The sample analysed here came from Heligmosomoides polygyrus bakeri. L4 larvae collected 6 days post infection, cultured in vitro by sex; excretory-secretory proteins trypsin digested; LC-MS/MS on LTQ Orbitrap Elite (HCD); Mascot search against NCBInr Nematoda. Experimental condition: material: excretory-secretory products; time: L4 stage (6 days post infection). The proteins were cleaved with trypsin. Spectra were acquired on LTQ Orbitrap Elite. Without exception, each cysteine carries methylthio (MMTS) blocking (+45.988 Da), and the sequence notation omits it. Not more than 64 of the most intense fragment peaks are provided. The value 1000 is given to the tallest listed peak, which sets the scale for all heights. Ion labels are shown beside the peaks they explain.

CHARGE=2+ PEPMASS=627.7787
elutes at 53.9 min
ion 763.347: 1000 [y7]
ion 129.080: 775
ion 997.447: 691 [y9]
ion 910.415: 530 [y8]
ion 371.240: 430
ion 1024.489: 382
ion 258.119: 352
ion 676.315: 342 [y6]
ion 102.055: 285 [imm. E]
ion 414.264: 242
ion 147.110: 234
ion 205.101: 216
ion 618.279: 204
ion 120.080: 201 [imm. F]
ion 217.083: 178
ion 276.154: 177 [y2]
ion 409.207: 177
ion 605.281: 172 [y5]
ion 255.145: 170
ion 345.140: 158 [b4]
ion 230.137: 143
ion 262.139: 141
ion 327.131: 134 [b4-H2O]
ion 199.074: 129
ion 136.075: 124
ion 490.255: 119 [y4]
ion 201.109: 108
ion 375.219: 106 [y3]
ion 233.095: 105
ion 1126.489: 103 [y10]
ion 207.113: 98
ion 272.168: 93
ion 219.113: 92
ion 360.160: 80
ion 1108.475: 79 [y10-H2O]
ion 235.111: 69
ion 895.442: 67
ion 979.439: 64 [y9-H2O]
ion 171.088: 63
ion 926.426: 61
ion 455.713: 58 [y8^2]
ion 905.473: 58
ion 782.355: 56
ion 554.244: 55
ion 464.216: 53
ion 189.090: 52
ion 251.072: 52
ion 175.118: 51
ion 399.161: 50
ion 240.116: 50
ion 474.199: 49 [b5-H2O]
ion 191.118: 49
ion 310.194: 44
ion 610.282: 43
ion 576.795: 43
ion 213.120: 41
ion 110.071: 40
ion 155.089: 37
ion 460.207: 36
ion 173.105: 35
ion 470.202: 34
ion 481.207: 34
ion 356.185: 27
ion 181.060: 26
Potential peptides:
1) GAESFSADDVEK - very strong
Chemical formula: C52H79N13O23
Precursor mass error: +1.3 ppm
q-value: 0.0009
Observed mass: 1253.543 Da
Order taken from the database: G1-A2, E11-K12